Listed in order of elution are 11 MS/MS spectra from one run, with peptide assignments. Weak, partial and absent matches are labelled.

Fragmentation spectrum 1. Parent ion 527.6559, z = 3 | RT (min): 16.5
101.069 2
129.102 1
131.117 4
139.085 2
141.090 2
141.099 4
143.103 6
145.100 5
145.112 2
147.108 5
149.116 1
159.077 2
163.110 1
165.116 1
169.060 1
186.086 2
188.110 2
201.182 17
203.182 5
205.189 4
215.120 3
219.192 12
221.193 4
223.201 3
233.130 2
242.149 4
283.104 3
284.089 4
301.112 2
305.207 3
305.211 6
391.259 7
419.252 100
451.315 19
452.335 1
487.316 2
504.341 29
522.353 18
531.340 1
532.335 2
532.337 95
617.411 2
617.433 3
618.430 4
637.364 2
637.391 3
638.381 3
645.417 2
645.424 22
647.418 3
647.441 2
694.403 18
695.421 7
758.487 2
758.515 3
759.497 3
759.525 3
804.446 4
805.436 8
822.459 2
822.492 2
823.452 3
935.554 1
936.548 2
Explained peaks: 451.315: y1 +K[+304.2054], 522.353: y2 +A, 637.391: y3 +D, 694.403: y4 +G, 822.459: y5 +Q, 935.554: y6 +L, 419.252: b1 +[+304.2054]-N, 532.337: b2 +L, 645.424: b3 +I, 758.515: b4 +L, 804.446: y5-H2O, 805.436: y5-NH3, 391.259: a1, 504.341: a2, 617.433: a3, 186.086: internal QG, 242.149: internal LQ, 301.112: internal QGD, 101.069: immonium Q, 305.211: tag ion, 759.525: b4 M+1
Potential peptides:
1. [+304.2054]-NLILQGDAK[+304.2054] at M+1 (very likely, 90%)

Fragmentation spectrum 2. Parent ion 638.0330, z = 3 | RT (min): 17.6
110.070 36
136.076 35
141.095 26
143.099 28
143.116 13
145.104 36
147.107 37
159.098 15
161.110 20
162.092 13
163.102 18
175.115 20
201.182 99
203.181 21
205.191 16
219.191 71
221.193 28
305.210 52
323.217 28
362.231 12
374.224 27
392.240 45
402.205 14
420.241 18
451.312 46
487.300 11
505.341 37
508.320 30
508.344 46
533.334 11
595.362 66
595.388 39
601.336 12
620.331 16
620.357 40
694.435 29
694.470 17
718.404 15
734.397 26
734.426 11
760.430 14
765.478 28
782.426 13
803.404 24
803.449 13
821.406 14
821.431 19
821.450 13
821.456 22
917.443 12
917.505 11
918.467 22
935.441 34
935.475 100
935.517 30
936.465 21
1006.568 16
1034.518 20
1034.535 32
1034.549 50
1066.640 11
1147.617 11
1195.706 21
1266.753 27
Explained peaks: 451.312: y1 +K[+304.2054], 508.344: y2 +G, 595.362: y3 +S, 694.435: y4 +V, 765.478: y5 +A, 392.240: b1 +[+304.2054]-S, 620.357: b3 +IN[+0.9840], 734.397: b4 +N, 821.431: b5 +S, 935.475: b6 +N, 1034.549: b7 +V, 1147.617: b8 +L, 305.210: tag ion
Potential peptides:
1. [+304.2054]-SIN[+0.9840]NSNVLAVSGK[+304.2054] (very likely, 95%)

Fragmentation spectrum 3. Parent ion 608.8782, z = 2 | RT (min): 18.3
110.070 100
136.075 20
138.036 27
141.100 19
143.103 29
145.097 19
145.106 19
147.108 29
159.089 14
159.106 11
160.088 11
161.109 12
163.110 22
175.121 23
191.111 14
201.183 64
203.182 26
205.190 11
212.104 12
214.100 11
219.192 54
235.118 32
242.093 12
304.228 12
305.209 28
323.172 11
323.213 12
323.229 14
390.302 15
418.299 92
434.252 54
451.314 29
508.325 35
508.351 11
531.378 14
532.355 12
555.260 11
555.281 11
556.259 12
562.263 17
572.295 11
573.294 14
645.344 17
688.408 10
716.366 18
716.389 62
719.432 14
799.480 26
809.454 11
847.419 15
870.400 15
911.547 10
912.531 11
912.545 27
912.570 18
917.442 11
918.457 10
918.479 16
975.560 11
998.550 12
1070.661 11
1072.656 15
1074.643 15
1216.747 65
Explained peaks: 175.121: y1 +R, 572.295: y4 +PHY, 418.299: b1 +[+304.2054]-L, 531.378: b2 +L, 555.260: y4-NH3, 390.302: a1, 110.070: immonium H, 136.075: immonium Y, 556.259: y4-NH3 M+1, 573.294: y4 M+1
Potential peptides:
1. [+304.2054]-LLLPHYR at M+1 (long shot, 35%)

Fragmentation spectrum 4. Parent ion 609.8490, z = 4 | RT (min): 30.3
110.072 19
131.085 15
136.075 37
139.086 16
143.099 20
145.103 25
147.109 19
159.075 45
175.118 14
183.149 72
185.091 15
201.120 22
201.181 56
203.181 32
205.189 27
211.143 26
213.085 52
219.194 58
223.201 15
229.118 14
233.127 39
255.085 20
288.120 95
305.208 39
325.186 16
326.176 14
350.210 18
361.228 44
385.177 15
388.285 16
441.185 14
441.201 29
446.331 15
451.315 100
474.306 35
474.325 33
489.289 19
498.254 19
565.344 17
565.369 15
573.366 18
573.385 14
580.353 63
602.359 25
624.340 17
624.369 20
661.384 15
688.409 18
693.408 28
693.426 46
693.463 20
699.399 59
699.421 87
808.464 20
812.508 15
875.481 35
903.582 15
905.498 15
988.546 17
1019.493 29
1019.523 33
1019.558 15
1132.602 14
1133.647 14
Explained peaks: 451.315: y1 +K[+304.2054], 580.353: y2 +E, 808.464: y4 +DL, 1133.647: y7 +PDI, 159.075: b2 +TG, 288.120: b3 +E, 498.254: b5 +IP, 1019.558: y6-NH3, 905.498: internal PYK[+304.2054]PD, 136.075: immonium Y, 305.208: tag ion
Potential peptides:
1. TGEIPIPYK[+304.2054]PDIDLEK[+304.2054] (likely, 80%)

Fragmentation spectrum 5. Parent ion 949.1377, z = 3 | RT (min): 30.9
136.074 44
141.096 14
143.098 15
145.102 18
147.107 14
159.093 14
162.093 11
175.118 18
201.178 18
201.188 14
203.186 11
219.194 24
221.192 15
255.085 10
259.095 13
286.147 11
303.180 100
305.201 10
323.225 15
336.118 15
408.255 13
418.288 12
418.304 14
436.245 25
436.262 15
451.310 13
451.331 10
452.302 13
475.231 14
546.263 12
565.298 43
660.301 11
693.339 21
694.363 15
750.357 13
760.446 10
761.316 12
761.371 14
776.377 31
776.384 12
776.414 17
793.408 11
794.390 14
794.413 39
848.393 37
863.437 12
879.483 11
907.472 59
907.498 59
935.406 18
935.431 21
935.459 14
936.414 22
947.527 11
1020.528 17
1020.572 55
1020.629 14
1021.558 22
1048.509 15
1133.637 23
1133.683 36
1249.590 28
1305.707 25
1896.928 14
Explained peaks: 175.118: y1 +R, 303.180: y2 +Q, 475.231: y4 +GD, 546.263: y5 +A, 660.301: y6 +N, 761.371: y7 +T, 848.393: y8 +S, 935.406: y9 +S, 1048.509: y10 +L, 1249.590: y12 +SN, 436.262: b1 +[+304.2054]-M, 565.298: b2 +E, 794.413: b4 +QT, 907.498: b5 +L, 1020.572: b6 +L, 1133.637: b7 +L, 1305.707: b9 +N[+0.9840]G, 286.147: y2-NH3, 776.384: b4-H2O, 408.255: a1, 336.118: internal N[+0.9840]GY, 136.074: immonium Y
Potential peptides:
1. [+304.2054]-MEQTLLLN[+0.9840]GYQSNLSSTNAGDQR (very likely, 85%)

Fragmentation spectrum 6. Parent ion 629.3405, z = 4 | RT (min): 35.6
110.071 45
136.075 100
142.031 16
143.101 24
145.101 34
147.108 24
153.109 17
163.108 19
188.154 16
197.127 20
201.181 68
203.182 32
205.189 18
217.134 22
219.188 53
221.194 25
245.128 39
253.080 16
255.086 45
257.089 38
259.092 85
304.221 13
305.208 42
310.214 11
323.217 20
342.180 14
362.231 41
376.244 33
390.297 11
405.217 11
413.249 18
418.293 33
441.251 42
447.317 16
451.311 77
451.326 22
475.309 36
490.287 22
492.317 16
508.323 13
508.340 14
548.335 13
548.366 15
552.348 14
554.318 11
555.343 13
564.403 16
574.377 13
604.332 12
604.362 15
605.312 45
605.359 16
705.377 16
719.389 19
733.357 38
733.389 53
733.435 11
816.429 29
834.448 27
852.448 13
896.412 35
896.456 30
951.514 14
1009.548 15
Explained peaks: 451.311: y1 +K[+304.2054], 508.340: y2 +G, 852.448: y5 +DDN, 951.514: y6 +V, 376.244: b1 +[+304.2054]-A, 490.287: b2 +N, 605.312: b3 +D, 733.389: b4 +Q, 896.456: b5 +Y, 605.359: y3-NH3, 719.389: y4-H2O, 342.180: internal PPF, 441.251: internal PPFV, 136.075: immonium Y
Potential peptides:
1. [+304.2054]-ANDQYLPPFVIVDDNGK[+304.2054] at M+1 (near certain, 98%)

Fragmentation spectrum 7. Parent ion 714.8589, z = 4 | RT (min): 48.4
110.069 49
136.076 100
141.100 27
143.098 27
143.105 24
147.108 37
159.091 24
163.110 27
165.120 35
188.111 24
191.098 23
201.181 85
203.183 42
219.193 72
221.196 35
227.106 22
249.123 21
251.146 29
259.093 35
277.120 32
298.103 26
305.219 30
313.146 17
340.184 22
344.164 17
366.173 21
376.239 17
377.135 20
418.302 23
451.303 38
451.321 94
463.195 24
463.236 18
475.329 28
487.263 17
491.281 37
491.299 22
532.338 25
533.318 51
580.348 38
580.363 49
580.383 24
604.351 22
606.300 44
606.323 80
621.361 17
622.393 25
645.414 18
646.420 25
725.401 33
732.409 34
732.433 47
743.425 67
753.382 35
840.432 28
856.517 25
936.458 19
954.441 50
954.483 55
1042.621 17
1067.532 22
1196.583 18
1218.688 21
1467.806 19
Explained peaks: 451.321: y1 +K[+304.2054], 580.363: y2 +E, 743.425: y3 +Y, 856.517: y4 +L, 491.299: b1 +[+304.2054]-W, 606.323: b2 +D, 753.382: b3 +F, 840.432: b4 +S, 954.483: b5 +N, 1067.532: b6 +L, 1196.583: b7 +E, 936.458: b5-H2O, 725.401: a3, 136.076: immonium Y, 159.091: immonium W
Potential peptides:
1. [+304.2054]-WDFSNLEN[+0.9840]AFEEGGVLYEK[+304.2054] (toss-up, 55%)
2. [+304.2054]-WDFSNLENAFEEGGVLYEK[+304.2054] at M+1 (long shot, 35%)

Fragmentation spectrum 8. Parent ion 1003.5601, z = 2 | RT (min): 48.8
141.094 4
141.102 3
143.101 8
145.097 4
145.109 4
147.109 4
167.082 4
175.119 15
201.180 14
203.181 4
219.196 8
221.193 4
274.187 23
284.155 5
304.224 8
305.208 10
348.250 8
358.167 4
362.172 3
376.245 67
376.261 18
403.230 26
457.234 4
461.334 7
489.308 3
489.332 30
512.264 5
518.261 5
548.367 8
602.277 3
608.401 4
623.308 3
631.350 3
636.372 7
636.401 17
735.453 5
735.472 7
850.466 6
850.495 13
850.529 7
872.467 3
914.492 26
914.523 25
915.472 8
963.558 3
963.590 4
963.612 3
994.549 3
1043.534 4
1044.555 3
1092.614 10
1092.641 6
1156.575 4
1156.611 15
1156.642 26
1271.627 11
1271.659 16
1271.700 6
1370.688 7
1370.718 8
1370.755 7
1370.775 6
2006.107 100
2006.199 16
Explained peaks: 175.119: y1 +R, 274.187: y2 +V, 403.230: y3 +E, 518.261: y4 +D, 631.350: y5 +I, 914.492: y8 +PSV, 1043.534: y9 +E, 1156.611: y10 +L, 1271.659: y11 +D, 1370.718: y12 +V, 376.245: b1 +[+304.2054]-A, 489.332: b2 +I, 636.401: b3 +F, 735.472: b4 +V, 850.495: b5 +D, 963.590: b6 +L, 1092.614: b7 +E, 348.250: a1, 461.334: a2, 608.401: a3, 994.549: p-H2O++, 2006.107: p, 362.172: internal FVD
Potential peptides:
1. [+304.2054]-AIFVDLEPSVIDEVR (very likely, 85%)
2. [+304.2054]-ALFVDLEPTVVDEVR (long shot, 15%)

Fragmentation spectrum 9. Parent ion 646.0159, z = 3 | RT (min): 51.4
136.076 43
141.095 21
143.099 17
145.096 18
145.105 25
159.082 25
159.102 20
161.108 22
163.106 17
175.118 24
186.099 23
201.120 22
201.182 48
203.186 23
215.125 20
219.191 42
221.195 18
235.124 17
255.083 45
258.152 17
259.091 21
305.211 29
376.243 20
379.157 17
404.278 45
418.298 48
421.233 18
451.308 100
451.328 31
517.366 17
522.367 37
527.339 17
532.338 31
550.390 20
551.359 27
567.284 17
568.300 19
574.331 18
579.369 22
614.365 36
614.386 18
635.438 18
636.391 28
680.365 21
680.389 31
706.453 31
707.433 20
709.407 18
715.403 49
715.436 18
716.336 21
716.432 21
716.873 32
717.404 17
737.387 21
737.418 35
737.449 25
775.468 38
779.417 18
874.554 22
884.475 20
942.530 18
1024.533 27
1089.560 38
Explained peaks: 175.118: y1 +R, 779.417: y7, 404.278: b1 +[+304.2054]-V, 551.359: b2 +F, 737.418: b4 +GE, 884.475: b5 +F, 614.365: y6-CH4SO, 1024.533: b7-H2O, 305.211: tag ion
Potential peptides:
1. [+304.2054]-VFGEFGTITSAVVM[+15.9949]R at M+2 (toss-up, 50%)

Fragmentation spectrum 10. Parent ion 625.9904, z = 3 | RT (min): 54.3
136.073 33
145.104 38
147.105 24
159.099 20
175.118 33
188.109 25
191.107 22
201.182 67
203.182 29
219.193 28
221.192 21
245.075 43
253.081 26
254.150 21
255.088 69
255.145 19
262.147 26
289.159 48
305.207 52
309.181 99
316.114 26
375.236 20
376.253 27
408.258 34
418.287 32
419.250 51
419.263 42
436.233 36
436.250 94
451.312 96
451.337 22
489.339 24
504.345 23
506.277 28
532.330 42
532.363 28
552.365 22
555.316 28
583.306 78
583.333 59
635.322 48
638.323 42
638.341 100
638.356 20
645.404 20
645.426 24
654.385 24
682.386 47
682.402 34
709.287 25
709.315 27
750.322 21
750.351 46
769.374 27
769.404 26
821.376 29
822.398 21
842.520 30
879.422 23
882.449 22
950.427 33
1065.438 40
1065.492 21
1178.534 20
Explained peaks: 175.118: y1 +R, 289.159: y2 +N, 709.287: y6, 638.341: b3 +[+304.2054]-AFD, 769.374: b4 +M
Potential peptides:
1. [+304.2054]-AFDMILGISMSDNR at M+2 (likely, 75%)

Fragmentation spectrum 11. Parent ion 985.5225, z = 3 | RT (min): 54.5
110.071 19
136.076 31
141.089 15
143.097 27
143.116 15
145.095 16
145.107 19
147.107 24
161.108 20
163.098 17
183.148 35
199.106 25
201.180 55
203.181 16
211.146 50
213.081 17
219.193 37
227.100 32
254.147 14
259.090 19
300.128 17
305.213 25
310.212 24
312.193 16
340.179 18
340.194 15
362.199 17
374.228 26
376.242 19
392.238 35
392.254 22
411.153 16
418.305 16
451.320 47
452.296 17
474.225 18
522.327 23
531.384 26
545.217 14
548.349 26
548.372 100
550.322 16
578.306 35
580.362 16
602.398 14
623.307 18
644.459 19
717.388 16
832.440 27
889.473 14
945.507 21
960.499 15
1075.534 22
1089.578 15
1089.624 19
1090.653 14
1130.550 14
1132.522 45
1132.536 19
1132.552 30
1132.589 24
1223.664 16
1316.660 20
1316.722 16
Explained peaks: 451.320: y1 +K[+304.2054], 548.372: y2 +P, 1089.624: y7, 392.238: b1 +[+304.2054]-S, 832.440: b5, 889.473: b6 +G, 960.499: b7 +A, 1075.534: b8 +D, 1132.536: b9 +G, 1316.660: b11 +IA, 305.213: tag ion
Potential peptides:
1. [+304.2054]-SPN[+0.9840]DIGADGIAFFIAAPDSQ[+0.9840]IPK[+304.2054] (likely, 70%)
2. [+304.2054]-SPN[+0.9840]DIGADGIAFFIAAPDSQIPK[+304.2054] at M+1 (long shot, 10%)

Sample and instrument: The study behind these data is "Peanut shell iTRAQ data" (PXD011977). The biological material was derived from Arachis hypogaea. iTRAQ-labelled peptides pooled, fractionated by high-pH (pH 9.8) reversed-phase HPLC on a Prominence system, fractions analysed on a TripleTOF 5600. Sample conditions: run type: fraction series; material: shell; extract: high-pH reversed-phase peptide fraction; itraq channels: mixed treatment conditions. For digestion, trypsin was used. Instrument for these spectra: TripleTOF 5600.